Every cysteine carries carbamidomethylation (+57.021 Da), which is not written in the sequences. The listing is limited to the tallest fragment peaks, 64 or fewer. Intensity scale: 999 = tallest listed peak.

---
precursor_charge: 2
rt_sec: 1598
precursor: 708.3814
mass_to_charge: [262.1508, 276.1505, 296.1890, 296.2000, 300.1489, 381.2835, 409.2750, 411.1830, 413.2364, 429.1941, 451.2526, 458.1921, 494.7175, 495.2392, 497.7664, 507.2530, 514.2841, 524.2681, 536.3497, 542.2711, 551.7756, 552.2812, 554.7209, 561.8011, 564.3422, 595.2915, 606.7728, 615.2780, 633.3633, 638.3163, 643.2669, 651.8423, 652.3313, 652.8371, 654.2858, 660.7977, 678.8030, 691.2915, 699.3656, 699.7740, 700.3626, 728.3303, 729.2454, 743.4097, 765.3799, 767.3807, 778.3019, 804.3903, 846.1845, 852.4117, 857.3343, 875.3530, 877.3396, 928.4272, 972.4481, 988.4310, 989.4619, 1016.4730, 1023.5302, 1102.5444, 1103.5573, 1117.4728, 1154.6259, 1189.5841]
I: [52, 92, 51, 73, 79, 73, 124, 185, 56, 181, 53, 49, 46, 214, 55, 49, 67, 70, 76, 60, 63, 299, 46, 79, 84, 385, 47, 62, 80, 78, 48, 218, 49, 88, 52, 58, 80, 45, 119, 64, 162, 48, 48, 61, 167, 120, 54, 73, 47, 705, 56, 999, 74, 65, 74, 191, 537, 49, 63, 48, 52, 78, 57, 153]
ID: IISIHSQVFESR (99%)
Modified residues: none
Monoisotopic mass: 1414.7569 Da
Matched intensity: 42%
Order taken from the database: Q7-E10, S11-R12
Peaks accounted for:
mz,ion
262.1508,y2
296.2000,b3-H2O
409.2750,b4-H2O
495.2392,y8^2
536.3497,a5
551.7756,y9^2
564.3422,b5
595.2915,y10^2
633.3633,b6-H2O
651.8423,y11^2
699.3656,precursor-H2O^2
765.3799,y6
852.4117,y7
972.4481,y8-NH3
989.4619,y8
1102.5444,y9
1103.5573,y9 M+1
1154.6259,b10
1189.5841,y10
Further peaks fit a co-eluting peptide: EGLELPEDEEEK [z=2] - y2 276.1505, b4 429.1941, y6 778.3019, y7 875.3530, y8 988.4310, y9 1117.4728

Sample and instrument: Conditions of this sample: organism: Macaca fascicularis; material: sperm. The peptides come from proteins digested with trypsin. Tandem mass spectra were obtained on timsTOF Pro.